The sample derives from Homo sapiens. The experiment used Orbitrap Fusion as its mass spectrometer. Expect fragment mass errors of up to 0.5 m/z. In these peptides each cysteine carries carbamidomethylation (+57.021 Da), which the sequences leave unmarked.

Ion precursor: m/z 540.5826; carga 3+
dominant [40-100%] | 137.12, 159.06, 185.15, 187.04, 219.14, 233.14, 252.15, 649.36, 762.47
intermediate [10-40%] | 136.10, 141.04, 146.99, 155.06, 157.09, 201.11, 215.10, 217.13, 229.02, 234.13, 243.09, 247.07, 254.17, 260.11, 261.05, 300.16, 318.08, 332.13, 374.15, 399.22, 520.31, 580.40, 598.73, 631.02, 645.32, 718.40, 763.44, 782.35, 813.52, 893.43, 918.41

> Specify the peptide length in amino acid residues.
The peptide is 13 residues long.

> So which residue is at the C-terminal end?
Lysine, symbol K.

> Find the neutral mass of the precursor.
Evaluating 3 × (m/z − 1.00728) gives 1618.726 Da.

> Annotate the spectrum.
y(1)-H2O at 137.12; y(1) at 155.06; a(2) at 219.14; b(2)-H2O at 229.02; b(2) at 247.07; y(2) at 252.15; a(3) at 332.13; y(3) at 399.22; y(9)++ at 580.40; y(10)++ at 631.02; y(5) at 645.32; y(6) at 782.35

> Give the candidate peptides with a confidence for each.
VFITDDFHDMM[Oxidation]PK[Label:13C(6)15N(2)]
Chance of being right: 85%
Alternative assignments: VFITDDFHDM[Oxidation]MPK[Label:13C(6)15N(2)] (prob. 15%)

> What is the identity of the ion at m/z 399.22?
m/z 399.22, ion y(3), the last 3 residues (MPK), charge 1+.

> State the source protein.
Endoplasmin (HSP90B1, P14625), residues 416 to 428.

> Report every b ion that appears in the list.
b2.

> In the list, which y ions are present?
y1, y2, y3, y5, y6, y9 and y10.